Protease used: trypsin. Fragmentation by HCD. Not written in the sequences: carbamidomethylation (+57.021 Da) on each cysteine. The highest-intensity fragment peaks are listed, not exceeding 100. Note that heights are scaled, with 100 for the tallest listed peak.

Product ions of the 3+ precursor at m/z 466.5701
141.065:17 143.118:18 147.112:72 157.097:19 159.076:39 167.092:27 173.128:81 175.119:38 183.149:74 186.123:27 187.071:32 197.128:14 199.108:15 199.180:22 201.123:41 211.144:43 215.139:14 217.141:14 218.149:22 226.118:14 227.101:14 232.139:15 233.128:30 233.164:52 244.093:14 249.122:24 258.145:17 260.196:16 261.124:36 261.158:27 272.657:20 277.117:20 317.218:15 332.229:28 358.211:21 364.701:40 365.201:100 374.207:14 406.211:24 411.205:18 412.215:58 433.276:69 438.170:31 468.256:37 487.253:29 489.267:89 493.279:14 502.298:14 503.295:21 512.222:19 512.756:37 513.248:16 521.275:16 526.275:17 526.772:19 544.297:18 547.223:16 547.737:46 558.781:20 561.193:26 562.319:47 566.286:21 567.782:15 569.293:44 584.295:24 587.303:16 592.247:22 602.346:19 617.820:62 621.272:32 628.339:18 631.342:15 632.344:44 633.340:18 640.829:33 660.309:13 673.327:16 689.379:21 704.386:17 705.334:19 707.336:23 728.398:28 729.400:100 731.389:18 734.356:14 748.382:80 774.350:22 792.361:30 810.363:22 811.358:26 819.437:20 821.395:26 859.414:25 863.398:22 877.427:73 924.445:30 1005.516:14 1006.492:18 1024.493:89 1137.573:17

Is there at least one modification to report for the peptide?
Yes. Modification entry: deamidation on Q7.

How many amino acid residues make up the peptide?
A total of 12 residues.

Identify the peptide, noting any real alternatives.
1. YPLFEGQ[Deamidated]ETGKK, 0.99

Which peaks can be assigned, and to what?
mz,ion
147.11,y1
217.14,y4^2+
233.13,a2
261.12,b2
272.66,y5-18^2+
332.23,y3
358.21,internal PLF
374.21,b3
412.22,y11^3+
433.28,y4
487.25,internal PLFE
493.28,a4
521.28,b4
562.32,y5
569.29,y10^2+
617.82,y11^2+
707.34,b6
748.38,y7
859.41,y8-18
877.43,y8
1006.49,y9-18
1024.49,y9
1137.57,y10